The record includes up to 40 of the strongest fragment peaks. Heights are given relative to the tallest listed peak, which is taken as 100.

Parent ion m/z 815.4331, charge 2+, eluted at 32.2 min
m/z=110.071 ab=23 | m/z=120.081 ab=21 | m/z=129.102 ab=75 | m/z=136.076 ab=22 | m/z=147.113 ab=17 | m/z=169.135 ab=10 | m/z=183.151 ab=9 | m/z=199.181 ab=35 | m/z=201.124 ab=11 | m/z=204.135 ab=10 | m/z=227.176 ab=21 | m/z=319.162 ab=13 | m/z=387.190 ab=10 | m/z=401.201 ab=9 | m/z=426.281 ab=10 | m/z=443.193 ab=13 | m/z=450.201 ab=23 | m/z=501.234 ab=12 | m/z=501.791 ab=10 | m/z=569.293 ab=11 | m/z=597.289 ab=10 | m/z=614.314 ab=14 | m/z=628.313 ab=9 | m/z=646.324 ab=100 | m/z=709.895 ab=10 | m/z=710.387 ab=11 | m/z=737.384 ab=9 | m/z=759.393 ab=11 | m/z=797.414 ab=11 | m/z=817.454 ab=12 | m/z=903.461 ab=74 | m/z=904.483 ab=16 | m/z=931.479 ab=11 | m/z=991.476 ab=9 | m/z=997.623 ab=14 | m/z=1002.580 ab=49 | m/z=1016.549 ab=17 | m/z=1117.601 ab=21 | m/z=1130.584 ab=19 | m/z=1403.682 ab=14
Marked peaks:
- 129.10: y1-H2O
- 147.11: y1
- 199.18: a2
- 201.12: int LS
- 204.14: y2
- 227.18: b2
- 319.16: y3
- 387.19: int LSDA
- 443.19: int PVMD
- 450.20: y4
- 597.29: b6-NH3
- 614.31: b6
- 628.31: y6-H2O
- 646.32: y6
- 797.41: b8-NH3
- 903.46: y9
- 1016.55: y10
- 1130.58: y11
- 1403.68: y14
Shortlist:
* LLSDANISGIPVMDGK, probability 99%
Share of listed intensity explained: 62%
Cleavages seen: 9 of 15
Precursor neutral mass: 1628.852 Da

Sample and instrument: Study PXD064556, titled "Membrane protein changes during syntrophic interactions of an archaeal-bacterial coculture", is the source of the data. Organisms in this study: Nitratidesulfovibrio vulgaris str. Hildenborough and Methanococcus maripaludis S2. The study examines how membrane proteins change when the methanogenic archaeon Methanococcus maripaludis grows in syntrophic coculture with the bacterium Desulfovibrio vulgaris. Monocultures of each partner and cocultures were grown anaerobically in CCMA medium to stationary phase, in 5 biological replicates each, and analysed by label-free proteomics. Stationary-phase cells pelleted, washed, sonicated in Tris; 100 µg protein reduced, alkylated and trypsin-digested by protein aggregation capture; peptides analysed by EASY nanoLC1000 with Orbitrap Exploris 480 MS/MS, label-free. Conditions of this sample: treatment: monoculture; material: whole cells; medium: CCMA medium, anaerobic, 37 °C; time: stationary phase. Digestion was done with trypsin. Which instrument and fragmentation? Orbitrap Exploris 480 and HCD.